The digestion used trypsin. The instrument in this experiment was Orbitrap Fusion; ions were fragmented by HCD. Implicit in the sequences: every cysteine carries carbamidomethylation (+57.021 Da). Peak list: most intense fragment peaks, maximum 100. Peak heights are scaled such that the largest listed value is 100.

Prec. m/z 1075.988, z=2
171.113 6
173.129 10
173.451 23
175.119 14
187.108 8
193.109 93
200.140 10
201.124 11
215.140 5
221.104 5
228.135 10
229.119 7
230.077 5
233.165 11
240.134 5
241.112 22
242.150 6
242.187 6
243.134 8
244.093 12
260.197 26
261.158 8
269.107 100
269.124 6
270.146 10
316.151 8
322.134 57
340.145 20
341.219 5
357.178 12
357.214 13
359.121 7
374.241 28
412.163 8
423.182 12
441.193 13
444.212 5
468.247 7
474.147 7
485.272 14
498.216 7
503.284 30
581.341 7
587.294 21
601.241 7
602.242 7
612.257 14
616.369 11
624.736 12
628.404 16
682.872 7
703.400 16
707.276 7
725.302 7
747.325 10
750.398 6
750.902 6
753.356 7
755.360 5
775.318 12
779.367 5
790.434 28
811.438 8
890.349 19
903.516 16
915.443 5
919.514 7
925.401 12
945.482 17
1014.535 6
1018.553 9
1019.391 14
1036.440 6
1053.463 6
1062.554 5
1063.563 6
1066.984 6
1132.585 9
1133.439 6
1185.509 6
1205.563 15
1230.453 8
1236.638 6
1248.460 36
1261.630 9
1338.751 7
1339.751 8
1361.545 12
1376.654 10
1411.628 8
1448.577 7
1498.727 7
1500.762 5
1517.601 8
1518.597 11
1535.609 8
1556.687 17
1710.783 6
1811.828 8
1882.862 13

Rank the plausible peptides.
HMATGNYDENDLSSIENLK, 99%

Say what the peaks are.
mz,ion
269.107,b2
322.134,b3-H2O
1248.460,b11
503.284,y4
790.434,y7
374.241,y3
260.197,y2
241.112,a2
340.145,b3
890.349,b8
703.400,y6
903.516,y8
1019.391,b9
485.272,y4-H2O
612.257,b6
357.214,y3-NH3
1882.862,y17
441.193,b4
1361.545,b12
357.178,internal-IEN
244.093,internal-EN
624.736,b11++
423.182,b4-H2O
775.318,b7
1518.597,b14-NH3
201.124,internal-LS
616.369,y5
747.325,a7
228.135,internal-NL
173.129,internal-LS-CO
1376.654,y12
200.140,internal-NL-CO
1132.585,y10
1261.630,y11
1018.553,y9
1230.453,b11-H2O
243.134,internal-IE
316.151,internal-DLS
1517.601,b14-H2O
1811.828,y16
1535.609,b14
229.119,internal-DL
474.147,internal-DEND
359.121,internal-DEN
498.216,b5
1448.577,b13
242.187,y2-H2O
1133.439,b10
1066.984,precursor-H2O++
1710.783,y15
215.140,internal-IE-CO
444.212,internal-SIEN
230.077,internal-ND

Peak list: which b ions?
b2, b3, b4, b5, b6, b7, b8, b9, b10, b11, b12, b13 and b14.